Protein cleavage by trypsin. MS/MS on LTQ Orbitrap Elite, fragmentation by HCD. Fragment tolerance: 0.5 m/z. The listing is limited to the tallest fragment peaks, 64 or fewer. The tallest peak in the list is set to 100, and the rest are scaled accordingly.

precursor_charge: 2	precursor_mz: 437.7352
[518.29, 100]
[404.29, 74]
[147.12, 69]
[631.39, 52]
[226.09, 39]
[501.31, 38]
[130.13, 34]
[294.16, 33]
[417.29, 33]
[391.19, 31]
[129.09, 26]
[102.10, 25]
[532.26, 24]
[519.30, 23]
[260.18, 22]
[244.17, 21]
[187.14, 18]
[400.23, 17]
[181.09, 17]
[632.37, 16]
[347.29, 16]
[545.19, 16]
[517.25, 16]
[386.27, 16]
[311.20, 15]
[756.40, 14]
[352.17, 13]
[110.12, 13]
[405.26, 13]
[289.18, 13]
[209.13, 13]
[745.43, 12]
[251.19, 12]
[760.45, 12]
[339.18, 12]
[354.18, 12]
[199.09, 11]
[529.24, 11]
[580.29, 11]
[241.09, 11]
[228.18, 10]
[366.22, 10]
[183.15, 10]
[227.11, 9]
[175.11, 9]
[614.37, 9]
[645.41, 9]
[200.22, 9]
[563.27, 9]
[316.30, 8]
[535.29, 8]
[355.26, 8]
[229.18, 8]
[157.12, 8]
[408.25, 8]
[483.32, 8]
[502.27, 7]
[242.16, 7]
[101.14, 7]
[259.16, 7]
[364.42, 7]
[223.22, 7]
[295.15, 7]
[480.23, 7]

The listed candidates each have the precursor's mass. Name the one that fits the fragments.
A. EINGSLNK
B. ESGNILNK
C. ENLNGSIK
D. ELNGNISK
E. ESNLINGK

The peptide is ENLNGSIK (C). The b and y ions that match come to 8 for A, 5 for B, 10 for C, 7 for D and 2 for E.

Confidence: very high, 99%
Fragment assignments:
* 518.29 = y5+
* 404.29 = y4+
* 147.12 = y1+
* 631.39 = y6+
* 226.09 = b2-H2O+
* 501.31 = y5-NH3+
* 130.13 = y1-NH3+
* 129.09 = y1-H2O+
* 102.10 = a1+
* 519.30 = y5+ M+1
* 260.18 = y2+
* 244.17 = b2+
* 632.37 = y6+ M+1
* 347.29 = y3+
* 386.27 = y4-H2O+
* 405.26 = y4+ M+1
* 745.43 = y7+
* 339.18 = b3-H2O+
* 614.37 = y6-NH3+
* 316.30 = y6++
* 502.27 = y5-NH3+ M+1
* 364.42 = y7-H2O++